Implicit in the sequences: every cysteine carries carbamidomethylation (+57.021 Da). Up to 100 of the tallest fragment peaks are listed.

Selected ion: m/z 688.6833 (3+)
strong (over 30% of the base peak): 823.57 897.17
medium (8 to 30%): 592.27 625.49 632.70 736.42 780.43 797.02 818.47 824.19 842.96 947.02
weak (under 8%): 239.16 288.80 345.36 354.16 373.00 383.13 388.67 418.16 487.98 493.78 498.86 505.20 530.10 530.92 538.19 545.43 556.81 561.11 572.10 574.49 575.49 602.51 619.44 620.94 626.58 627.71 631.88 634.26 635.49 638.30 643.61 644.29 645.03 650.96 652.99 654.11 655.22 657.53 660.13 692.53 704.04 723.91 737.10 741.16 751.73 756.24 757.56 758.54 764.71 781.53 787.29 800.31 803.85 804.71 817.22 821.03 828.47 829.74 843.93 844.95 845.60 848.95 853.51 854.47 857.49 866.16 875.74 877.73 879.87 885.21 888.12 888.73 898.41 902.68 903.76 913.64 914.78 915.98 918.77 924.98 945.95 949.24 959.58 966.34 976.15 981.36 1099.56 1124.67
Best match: GNVFSSPTASGTPN[Deamidated]KETAGLK
Est. probability: 85%
Modified residues: deamidation on N14 | Error: +5.3 ppm | Matched intensity: 37% | Bond coverage: 5 of 20 | Precursor neutral mass: 2063.028 Da | Residues whose order the peaks leave open: G1-N2, P7-K21
Ions assigned:
b(4) 418.16
b(5) 505.20
b(6) 592.27
y(16) 2+ 780.43
y(17) 2+ 823.57
y(18) 2+ 897.17
y(19) 2+ 947.02

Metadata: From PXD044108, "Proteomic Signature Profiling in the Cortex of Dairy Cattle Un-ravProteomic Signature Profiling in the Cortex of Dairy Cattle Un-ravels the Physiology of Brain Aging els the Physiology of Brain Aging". Species of origin: Bos taurus. Experimental condition: material: brain cortex; health: healthy; treatment: adult (7-12 years). Protein cleavage by trypsin. The fragmentation method was CID, and the measurements were made on LTQ Orbitrap. Fragments were measured at unit resolution, so match them within 0.5 m/z.